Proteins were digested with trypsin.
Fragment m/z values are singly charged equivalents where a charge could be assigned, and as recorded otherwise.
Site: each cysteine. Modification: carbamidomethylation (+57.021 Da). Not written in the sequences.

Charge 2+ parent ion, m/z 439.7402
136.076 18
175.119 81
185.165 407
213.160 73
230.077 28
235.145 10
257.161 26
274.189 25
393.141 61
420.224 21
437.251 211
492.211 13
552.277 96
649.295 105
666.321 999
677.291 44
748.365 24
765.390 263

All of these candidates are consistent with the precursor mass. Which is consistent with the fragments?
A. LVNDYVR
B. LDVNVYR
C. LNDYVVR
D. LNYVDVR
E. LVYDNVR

A, sequence LVNDYVR.

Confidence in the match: 0.99
Peak labels:
m/z 175.119: y1
m/z 274.189: y2
m/z 437.251: y3
m/z 552.277: y4
m/z 666.321: y5
m/z 765.390: y6
m/z 213.160: b2
m/z 257.161: y2-NH3
m/z 420.224: y3-NH3
m/z 649.295: y5-NH3
m/z 748.365: y6-NH3
m/z 185.165: a2
m/z 230.077: internal ND
m/z 393.141: internal NDY
m/z 492.211: internal VNDY
m/z 136.076: immonium Y